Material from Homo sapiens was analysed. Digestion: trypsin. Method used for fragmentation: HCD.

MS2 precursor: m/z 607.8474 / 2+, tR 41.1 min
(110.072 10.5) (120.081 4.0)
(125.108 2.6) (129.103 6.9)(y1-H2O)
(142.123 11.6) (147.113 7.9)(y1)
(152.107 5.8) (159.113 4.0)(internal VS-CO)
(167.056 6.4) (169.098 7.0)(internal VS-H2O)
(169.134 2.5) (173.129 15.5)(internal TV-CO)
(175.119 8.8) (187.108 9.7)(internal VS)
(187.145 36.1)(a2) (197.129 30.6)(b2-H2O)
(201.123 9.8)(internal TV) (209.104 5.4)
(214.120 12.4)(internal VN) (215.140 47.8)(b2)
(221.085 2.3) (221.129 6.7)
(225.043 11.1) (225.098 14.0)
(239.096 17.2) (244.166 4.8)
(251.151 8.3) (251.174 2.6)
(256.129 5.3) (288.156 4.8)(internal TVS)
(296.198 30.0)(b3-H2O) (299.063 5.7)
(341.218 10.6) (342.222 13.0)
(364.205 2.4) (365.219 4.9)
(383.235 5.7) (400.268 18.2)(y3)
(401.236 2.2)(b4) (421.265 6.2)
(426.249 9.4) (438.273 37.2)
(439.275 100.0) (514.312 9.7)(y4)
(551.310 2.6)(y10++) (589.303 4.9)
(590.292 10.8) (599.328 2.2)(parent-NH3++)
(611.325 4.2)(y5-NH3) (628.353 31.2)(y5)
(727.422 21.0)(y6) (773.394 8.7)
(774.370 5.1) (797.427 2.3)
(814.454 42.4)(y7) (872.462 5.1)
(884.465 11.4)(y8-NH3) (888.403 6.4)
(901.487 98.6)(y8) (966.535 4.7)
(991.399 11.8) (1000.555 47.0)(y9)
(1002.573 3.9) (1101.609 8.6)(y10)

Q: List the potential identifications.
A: LTVSSVNNPRK
Posterior probability: 99%
Other contenders: none found

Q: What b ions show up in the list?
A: b2 and b4.

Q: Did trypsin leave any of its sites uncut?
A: The chain stayed uncut after R10, which makes 1.

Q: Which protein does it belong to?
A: Protein PAT1 homolog 1 (PATL1, Q86TB9), residues 485 to 495.